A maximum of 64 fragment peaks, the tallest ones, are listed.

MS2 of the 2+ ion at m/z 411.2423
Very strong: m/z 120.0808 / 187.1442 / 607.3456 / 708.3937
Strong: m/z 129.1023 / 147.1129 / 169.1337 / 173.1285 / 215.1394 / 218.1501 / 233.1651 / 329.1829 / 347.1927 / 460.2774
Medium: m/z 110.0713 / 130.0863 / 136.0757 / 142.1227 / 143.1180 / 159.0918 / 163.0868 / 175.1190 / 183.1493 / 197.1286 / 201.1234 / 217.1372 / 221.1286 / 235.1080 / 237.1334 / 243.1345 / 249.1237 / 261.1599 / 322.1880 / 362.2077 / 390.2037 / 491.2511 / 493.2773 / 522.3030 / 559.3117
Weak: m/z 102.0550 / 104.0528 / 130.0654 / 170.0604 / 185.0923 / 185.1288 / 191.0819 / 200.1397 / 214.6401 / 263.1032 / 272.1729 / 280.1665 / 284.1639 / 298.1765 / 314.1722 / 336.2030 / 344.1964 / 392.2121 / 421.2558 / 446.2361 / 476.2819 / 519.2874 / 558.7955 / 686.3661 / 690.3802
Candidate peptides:
  ITFLEAK (99%)
Precursor mass error: +0.7 ppm
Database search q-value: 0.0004
Observed mass: 820.470 Da
Order not shown by the fragments: none
Peak assignments:
y1+	147.1129
y2+	218.1501
y3+	347.1927
y4+	460.2774
y5+	607.3456
y6+	708.3937
b2+	215.1394
b3+	362.2077
y1-H2O+	129.1023
y1-NH3+	130.0863
y2-H2O+	200.1397
y2-NH3+	201.1234
y3-H2O+	329.1829
y6-H2O+	690.3802
b2-H2O+	197.1286
b3-H2O+	344.1964
a2+	187.1442
internal-TF-CO	221.1286
internal-FL-CO	233.1651
internal-LE	243.1345
internal-TF	249.1237
internal-FL	261.1599
internal-LEA	314.1722
internal-FLE	390.2037
internal-TFLE	491.2511
immonium E	102.0550
immonium F	120.0808

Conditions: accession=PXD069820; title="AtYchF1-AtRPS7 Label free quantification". The sample originates from Arabidopsis thaliana. Sample details: material: whole seedlings; time: 11 days old. Cleaved with trypsin. Instrument used: Orbitrap Fusion Lumos. Fragmentation used: HCD.